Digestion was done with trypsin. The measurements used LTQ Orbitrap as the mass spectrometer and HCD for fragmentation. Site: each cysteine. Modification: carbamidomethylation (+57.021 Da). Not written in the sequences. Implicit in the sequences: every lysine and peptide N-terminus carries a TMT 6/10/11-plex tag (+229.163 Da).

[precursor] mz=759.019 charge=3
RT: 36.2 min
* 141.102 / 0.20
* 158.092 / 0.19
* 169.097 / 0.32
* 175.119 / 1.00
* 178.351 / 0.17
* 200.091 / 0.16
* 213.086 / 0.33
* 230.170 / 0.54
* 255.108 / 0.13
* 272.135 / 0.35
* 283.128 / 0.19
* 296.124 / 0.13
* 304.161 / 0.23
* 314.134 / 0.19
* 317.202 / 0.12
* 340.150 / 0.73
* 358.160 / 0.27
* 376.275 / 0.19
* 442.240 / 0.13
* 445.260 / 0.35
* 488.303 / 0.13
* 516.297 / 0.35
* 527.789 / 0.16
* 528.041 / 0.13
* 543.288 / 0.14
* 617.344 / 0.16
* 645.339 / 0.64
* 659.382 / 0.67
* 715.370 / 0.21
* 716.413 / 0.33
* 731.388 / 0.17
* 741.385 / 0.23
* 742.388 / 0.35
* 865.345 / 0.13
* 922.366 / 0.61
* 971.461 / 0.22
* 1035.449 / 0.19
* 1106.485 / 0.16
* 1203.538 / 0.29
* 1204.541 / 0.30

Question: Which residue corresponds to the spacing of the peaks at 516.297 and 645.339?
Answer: For a gap of 129.042, the match is glutamate (E), with residue mass 129.043.

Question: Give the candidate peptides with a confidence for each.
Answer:
1) SQAENPDTPALGSNCAEER	very strong

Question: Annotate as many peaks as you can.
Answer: 175.119 [y1]; 304.161 [y2]; 865.345 [y7]; 922.366 [y8]; 1035.449 [y9]; 1106.485 [y10]; 1203.538 [y11]; 317.202 [b1]; 445.260 [b2]; 516.297 [b3]; 645.339 [b4]; 971.461 [b7]; 158.092 [y1-NH3]; 488.303 [a3]; 617.344 [a4]; 141.102 [int. PA-CO]; 169.097 [int. PA]; 213.086 [int. PD]; 296.124 [int. PDT-H2O]; 314.134 [int. PDT]; 230.170 [tag ion]; 1204.541 [y11 isotope]

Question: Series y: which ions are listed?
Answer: y1, y2, y7, y8, y9, y10 and y11.